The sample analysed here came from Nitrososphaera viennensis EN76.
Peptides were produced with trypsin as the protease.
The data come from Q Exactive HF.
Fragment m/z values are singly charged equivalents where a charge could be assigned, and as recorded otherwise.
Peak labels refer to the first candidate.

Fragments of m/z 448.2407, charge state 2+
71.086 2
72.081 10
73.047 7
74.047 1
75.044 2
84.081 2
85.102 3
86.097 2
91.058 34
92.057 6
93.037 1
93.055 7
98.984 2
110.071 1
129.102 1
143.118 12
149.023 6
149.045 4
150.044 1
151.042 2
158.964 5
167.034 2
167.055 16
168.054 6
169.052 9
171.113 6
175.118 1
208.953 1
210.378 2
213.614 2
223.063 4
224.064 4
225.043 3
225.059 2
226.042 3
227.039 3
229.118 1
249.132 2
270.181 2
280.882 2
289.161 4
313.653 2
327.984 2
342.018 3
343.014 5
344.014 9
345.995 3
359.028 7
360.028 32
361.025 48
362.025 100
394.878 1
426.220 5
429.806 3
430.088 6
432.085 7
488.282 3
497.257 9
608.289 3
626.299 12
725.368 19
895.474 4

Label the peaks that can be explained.
imm(V)	72.081
imm(L/I)	86.097
imm(H)	110.071
a2	143.118
b2	171.113
y1	175.118
y4^2	213.614
y5^2	249.132
b3	270.181
y3	289.161
y6^2	313.653
y4	426.220
y5	497.257
y6-H2O	608.289
y6	626.299
y7	725.368
prec	895.474

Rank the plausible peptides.
GIVEAHGGR - very high

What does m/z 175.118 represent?
m/z 175.118 represents y1, namely the last residue (R), charge 1+.

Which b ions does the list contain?
b2 and b3.